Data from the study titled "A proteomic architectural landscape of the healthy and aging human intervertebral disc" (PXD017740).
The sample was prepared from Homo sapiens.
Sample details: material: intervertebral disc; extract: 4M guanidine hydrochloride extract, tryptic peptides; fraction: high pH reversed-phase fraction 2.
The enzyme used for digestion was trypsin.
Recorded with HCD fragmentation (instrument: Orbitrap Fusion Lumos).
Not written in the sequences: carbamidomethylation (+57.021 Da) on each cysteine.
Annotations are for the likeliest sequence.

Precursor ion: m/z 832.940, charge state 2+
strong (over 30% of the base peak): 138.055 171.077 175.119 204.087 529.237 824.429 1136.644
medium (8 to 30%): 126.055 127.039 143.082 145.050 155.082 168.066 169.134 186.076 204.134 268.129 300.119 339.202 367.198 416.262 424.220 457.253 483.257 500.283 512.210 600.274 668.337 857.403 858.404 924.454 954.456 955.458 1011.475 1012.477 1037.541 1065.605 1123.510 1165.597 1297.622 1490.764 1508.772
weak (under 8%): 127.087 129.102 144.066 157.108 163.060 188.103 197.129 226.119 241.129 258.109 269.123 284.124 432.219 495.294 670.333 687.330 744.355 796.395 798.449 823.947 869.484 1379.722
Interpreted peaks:
175.119,y1
500.283,y4
798.449,y7
869.484,y8
1065.605,y10
1136.644,y11
1379.722,y13
1508.772,y14
529.237,b4
600.274,b5
796.395,b7
924.454,b9
1037.541,b10
1165.597,b11
1490.764,b14
157.108,y1-H2O
483.257,y4-NH3
269.123,b2-NH3
512.210,b4-NH3
824.429,parent-NH3 2+
169.134,internal PV-CO
197.129,internal PV
226.119,internal QP
258.109,internal EQ
284.124,internal DAP
339.202,internal LQP
Candidates, best first:
  REQDAPVAGLQPVER, 99%
Modifications: none
Molecular formula: C70H117N23O24
Monoisotopic mass: 1663.8642 Da
Explained intensity: 56%
Bond coverage: 10 of 14
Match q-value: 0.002
Protein match: Latent-transforming growth factor beta-binding protein 2 (LTBP2, Q14767)
Location: 73-87
Specificity: one end was not made by the enzyme
Order not shown by the fragments: Q3-D4, P6-V7, P12-E14